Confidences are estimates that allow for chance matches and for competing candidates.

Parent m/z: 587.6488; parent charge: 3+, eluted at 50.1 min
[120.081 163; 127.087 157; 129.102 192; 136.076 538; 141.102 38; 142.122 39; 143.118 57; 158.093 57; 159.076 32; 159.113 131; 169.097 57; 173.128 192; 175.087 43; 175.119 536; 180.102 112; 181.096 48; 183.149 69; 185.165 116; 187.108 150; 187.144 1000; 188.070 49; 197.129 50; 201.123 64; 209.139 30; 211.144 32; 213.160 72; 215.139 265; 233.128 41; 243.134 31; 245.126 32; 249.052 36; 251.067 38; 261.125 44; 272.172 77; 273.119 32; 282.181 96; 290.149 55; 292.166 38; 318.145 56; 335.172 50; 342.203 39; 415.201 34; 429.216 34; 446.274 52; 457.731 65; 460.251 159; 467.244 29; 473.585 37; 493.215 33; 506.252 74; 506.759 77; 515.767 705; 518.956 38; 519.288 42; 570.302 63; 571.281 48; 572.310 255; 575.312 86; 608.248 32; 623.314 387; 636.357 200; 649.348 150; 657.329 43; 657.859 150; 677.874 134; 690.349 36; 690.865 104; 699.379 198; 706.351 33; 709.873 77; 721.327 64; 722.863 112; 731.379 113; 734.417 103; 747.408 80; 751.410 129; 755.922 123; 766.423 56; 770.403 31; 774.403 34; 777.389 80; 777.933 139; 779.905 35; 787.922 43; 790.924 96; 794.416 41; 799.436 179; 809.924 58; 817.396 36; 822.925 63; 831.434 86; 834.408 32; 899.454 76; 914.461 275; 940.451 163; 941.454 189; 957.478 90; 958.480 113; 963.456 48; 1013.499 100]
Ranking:
1. VSLM(ox)K(carb)IPSRDELASR (90%)
Mods: oxidation on M4 and carbamylation on K5
Monoisotopic mass: 1759.9251 Da
Error: -0.3 ppm
Explained intensity: 33%
Bonds covered: 11 of 14
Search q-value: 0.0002
Protein match: Eukaryotic translation initiation factor 3 subunit B (PTSG_00926, F2TXW4)
Position in protein: 324-338
Protein's organism: Salpingoeca rosetta
Precursor neutral mass: 1759.925 Da
Order not shown by the fragments: S8-R9, L12-S14
Ions assigned: 158.093 y(1)-NH3; 159.113 a(2); 169.097 b(2)-H2O; 175.119 y(1); 187.108 b(2); 245.126 y(2)-NH3; 282.181 b(3)-H2O; 429.216 b(4)-H2O; 446.274 y(4); 467.244 y(8)²⁺; 506.759 y(9)-H2O²⁺; 515.767 y(9)²⁺; 572.310 y(10)²⁺; 575.312 y(5); 649.348 y(11)-NH3²⁺; 657.859 y(11)²⁺; 690.349 y(6); 699.379 y(12)-CH4SO²⁺; 722.863 y(12)-NH3²⁺; 731.379 y(12)²⁺; 755.922 y(13)-CH4SO²⁺; 787.922 y(13)²⁺; 799.436 y(14)-CH4SO²⁺; 822.925 y(14)-NH3²⁺; 831.434 y(14)²⁺; 1013.499 y(9)-NH3

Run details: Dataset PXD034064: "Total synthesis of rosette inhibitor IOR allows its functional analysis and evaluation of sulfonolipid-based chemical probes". The protease here was trypsin.